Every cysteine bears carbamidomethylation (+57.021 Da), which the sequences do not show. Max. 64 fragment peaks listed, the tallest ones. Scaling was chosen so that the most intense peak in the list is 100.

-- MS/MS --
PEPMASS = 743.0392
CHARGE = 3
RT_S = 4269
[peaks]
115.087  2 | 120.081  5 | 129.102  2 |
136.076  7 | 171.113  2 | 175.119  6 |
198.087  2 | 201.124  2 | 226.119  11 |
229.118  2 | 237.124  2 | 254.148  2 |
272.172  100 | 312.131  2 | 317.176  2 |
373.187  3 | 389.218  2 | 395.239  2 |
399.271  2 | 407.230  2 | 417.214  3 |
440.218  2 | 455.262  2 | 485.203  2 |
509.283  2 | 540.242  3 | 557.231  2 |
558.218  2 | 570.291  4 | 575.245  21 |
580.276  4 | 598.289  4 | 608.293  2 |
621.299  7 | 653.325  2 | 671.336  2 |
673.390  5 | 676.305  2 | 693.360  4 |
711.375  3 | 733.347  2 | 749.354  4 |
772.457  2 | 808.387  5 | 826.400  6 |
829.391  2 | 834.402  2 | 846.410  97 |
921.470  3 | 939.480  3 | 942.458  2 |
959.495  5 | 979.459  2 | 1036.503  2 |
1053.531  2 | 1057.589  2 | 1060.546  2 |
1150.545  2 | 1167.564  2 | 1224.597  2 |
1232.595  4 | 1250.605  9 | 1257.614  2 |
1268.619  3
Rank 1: LGTYYLDLNNTLPQFSDPR
ID confidence: 99%
Monoisotopic mass: 2226.0957 Da
Precursor mass error: +0.0 ppm
Share of listed intensity explained: 85%
Precursor neutral mass: 2226.096 Da
Peak labels: y1 (175.119), y2 (272.172), y5 (621.299), y6 (749.354), y7 (846.410), y8 (959.495), y9 (1060.546), b2 (171.113), b5 (598.289), b6 (711.375), b7 (826.400), b8 (939.480), b9 (1053.531), b10 (1167.564), b11 (1268.619), y7-NH3 (829.391), y8-NH3 (942.458), b3-H2O (254.148), b4-H2O (417.214), b5-H2O (580.276), b6-H2O (693.360), b7-H2O (808.387), b8-H2O (921.470), b9-NH3 (1036.503), b10-NH3 (1150.545), b11-H2O (1250.605), a5 (570.291), internal LD-CO (201.124), internal PQ (226.119), internal LD (229.118), internal PQF (373.187), internal YYL (440.218), internal GTYY (485.203), internal PQFSD (575.245), immonium F (120.081), immonium Y (136.076)

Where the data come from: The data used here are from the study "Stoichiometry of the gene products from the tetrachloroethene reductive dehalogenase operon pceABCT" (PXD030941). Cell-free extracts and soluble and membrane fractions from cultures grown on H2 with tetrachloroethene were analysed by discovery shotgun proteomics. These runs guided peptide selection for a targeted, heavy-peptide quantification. The peptides result from digestion with trypsin. For these measurements the instrument was Orbitrap Exploris 480.